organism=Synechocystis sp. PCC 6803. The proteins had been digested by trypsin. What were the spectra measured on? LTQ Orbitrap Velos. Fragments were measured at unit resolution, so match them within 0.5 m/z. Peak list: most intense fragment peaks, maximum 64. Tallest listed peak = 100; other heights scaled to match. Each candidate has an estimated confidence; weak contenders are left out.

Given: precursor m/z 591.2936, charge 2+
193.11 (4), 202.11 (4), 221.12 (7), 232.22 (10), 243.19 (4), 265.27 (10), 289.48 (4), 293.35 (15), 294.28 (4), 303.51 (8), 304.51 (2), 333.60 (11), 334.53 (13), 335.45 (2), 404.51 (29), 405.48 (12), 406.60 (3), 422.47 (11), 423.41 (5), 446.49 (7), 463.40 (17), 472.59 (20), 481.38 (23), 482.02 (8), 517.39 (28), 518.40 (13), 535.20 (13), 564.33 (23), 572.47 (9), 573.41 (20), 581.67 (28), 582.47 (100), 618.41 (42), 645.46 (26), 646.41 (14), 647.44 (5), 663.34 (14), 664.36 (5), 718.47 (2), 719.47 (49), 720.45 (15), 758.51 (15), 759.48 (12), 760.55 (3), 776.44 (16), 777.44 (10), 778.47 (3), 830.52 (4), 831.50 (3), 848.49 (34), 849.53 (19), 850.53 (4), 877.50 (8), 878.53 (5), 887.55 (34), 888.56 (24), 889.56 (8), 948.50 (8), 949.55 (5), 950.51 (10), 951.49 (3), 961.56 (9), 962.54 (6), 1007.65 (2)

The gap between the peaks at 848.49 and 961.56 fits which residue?
Here the gap is 113.07, a match for leucine or isoleucine (L/I) with its residue mass of 113.08.

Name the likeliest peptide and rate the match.
- GYLETGDLTGR [very high, 99%]

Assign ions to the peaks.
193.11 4 a2
202.11 4 none
221.12 7 b2
232.22 10 y2
243.19 4 none
265.27 10 none
289.48 4 none
293.35 15 none
294.28 4 none
303.51 8 none
304.51 2 none
333.60 11 none
334.53 13 none
335.45 2 none
404.51 29 none
405.48 12 none
406.60 3 none
422.47 11 none
423.41 5 none
446.49 7 y4
463.40 17 b4
472.59 20 none
481.38 23 y9^2+
482.02 8 none
517.39 28 none
518.40 13 none
535.20 13 none
564.33 23 b5
572.47 9 none
573.41 20 none
581.67 28 none
582.47 100 p-18^2+
618.41 42 y6
645.46 26 none
646.41 14 none
647.44 5 none
663.34 14 none
664.36 5 none
718.47 2 b7-18
719.47 49 y7
720.45 15 y7 M+1
758.51 15 none
759.48 12 none
760.55 3 none
776.44 16 none
777.44 10 none
778.47 3 none
830.52 4 y8-18
831.50 3 none
848.49 34 y8
849.53 19 none
850.53 4 none
877.50 8 none
878.53 5 none
887.55 34 none
888.56 24 none
889.56 8 none
948.50 8 none
949.55 5 none
950.51 10 b9
951.49 3 b9 M+1
961.56 9 y9
962.54 6 y9 M+1
1007.65 2 b10

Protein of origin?
Delta-aminolevulinic acid dehydratase (hemB, P77969), residues 130 to 140.

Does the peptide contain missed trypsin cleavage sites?
Zero missed sites.